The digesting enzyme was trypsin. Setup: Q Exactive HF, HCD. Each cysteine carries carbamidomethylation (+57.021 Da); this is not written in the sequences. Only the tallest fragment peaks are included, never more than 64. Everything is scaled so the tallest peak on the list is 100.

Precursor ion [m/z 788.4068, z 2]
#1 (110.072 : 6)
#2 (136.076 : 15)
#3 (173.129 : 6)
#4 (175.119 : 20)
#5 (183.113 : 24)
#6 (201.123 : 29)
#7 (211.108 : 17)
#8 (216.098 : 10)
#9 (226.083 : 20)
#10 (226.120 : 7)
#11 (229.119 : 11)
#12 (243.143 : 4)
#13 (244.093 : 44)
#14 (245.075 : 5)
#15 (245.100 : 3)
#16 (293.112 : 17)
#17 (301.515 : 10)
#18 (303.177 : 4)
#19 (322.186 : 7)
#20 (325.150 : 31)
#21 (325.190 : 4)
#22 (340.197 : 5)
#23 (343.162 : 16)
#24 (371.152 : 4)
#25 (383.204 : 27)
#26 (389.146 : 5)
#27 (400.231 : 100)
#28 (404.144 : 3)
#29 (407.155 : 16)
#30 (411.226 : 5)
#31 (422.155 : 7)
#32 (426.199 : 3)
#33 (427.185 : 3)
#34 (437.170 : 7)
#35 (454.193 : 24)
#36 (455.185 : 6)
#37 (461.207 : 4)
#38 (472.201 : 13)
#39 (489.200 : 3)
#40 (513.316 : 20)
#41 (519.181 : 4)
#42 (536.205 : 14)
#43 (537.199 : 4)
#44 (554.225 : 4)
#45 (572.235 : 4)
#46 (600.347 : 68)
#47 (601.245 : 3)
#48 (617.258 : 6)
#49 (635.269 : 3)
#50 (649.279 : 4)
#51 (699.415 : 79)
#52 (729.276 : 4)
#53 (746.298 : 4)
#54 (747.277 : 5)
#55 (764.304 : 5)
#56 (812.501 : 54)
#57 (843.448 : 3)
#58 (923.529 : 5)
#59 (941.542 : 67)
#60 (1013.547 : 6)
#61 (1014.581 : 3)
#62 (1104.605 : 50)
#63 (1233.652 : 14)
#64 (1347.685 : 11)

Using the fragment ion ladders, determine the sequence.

The precursor is at m/z 788.4068, its charge is 2+, and its neutral mass is 1574.799 Da.

Series: y; read from: C-terminus; start: water plus a proton (19.018):
y1 175.119: +156.101 = R
y? 303.177: +128.058 = tentatively Q, or A + G, order unknown
y? 400.231: +97.054 = P
y? 513.316: +113.085 = L/I
y? 600.347: +87.031 = S
y? 699.415: +99.068 = V
y? 812.501: +113.086 = L/I
y? 941.542: +129.041 = E
y? 1104.605: +163.063 = Y
y? 1233.652: +129.047 = E
y? 1347.685: +114.033 = N
The last y ion falls 228.12 short of MH+, which corresponds to tentatively D + L/I, or E + V, order unknown

b ions: N-terminus first, starting mass one proton (1.007):
b2 229.119: +228.112 = tentatively D + L/I, or E + V, or M + P, order unknown
b3 343.162: +114.043 = N
b4 472.201: +129.039 = E
b5 635.269: +163.068 = Y
b6 764.304: +129.035 = E

Combined: [gap 228.112]NEYELVSLP[gap 128.058]R. These steps give only the mass of each gap. L = Leu or Ile.

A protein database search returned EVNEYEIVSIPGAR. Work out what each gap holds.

- EV: calculated 228.111, observed 228.112
- GA: calculated 128.059, observed 128.058
Total: 1574.794 Da calculated, 1574.799 Da from the precursor.

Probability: 99%
Assigned peaks:
175.119 y1
303.177 y3
400.231 y4
513.316 y5
600.347 y6
699.415 y7
812.501 y8
941.542 y9
1104.605 y10
1233.652 y11
1347.685 y12
229.119 b2
343.162 b3
472.201 b4
635.269 b5
764.304 b6
383.204 y4-17
923.529 y9-18
211.108 b2-18
325.150 b3-18
454.193 b4-18
617.258 b5-18
746.298 b6-18
747.277 b6-17
201.123 a2
216.098 internal NE-28
226.083 internal NE-18
226.120 internal PGA
244.093 internal NE
293.112 internal EY
389.146 internal NEY-18
404.144 internal EYE-18
407.155 internal NEY
422.155 internal EYE
136.076 Y immonium